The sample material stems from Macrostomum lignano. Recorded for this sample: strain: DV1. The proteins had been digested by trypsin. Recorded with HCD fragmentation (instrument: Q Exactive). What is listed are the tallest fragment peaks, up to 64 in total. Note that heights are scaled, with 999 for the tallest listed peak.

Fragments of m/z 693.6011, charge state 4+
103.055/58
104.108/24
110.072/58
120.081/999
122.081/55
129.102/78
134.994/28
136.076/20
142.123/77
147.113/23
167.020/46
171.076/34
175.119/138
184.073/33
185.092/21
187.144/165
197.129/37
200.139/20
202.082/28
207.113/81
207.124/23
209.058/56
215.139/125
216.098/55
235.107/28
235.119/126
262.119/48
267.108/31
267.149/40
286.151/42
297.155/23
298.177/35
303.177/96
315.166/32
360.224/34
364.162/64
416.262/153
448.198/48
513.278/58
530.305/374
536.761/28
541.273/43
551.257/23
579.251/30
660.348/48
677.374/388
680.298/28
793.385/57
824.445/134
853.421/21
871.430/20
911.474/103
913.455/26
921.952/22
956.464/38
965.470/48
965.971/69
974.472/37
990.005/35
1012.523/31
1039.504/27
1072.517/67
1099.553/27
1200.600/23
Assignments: 175.119 y1, 303.177 y2, 416.262 y3, 530.305 y4, 677.374 y5, 824.445 y6, 911.474 y7, 1012.523 y8, 1099.553 y9, 1200.600 y10, 990.005 y17^2+, 215.139 b2, 793.385 b7, 974.472 b18^2+, 286.151 y2-NH3, 513.278 y4-NH3, 541.273 y9-H2O^2+, 197.129 b2-H2O, 298.177 b3-H2O, 871.430 b16-H2O^2+, 921.952 b17-H2O^2+, 965.470 b18-H2O^2+, 965.971 b18-NH3^2+, 1039.504 b19-NH3^2+, 187.144 a2, 207.113 internal SF-CO, 207.124 internal PH-CO, 216.098 internal TN, 235.107 internal SF, 235.119 internal PH, 262.119 internal FN, 267.108 internal HE, 364.162 internal PHE, 110.072 Imm-H, 120.081 Imm-F
Suggested sequence: ITTNPHEPLKDHSTTSTSFFNLQR [firm, 99%]
PTMs: none
Precursor mass error: +2.8 ppm
Intensity explained: 78%
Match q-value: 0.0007